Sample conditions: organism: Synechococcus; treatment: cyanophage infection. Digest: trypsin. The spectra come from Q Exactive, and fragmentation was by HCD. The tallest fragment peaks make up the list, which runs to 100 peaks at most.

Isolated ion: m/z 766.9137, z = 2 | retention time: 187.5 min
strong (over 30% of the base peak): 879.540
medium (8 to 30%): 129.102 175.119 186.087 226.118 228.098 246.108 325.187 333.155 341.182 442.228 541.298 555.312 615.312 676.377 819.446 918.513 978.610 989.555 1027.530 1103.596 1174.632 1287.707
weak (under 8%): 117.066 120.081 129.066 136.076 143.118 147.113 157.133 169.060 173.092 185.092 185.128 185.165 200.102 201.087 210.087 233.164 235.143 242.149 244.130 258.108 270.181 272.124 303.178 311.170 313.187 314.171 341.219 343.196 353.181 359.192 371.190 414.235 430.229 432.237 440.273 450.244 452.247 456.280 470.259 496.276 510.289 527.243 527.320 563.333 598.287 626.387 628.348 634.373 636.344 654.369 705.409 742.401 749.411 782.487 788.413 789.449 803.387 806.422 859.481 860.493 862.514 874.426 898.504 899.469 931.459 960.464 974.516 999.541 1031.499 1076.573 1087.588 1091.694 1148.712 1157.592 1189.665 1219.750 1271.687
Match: (cam)-STLANAVNAALFQR
Probability: 65%
Runners-up: none found
Neutral mass: 1531.813 Da
Fragment annotation:
- y1, 175.12
- y2, 303.18
- y3, 450.24
- y4, 563.33
- y5, 634.37
- y6, 705.41
- y7, 819.45
- y8, 918.51
- y9, 989.56
- y10, 1103.60
- y11, 1174.63
- y12, 1287.71
- b2, 246.11
- b3, 359.19
- b4, 430.23
- b6, 615.31
- b9, 899.47
- y3-H2O, 432.24
- y11-NH3, 1157.59
- b2-H2O, 228.10
- b3-H2O, 341.18
- b5-NH3, 527.24
- b6-NH3, 598.29
- a1, 117.07
- immonium F, 120.08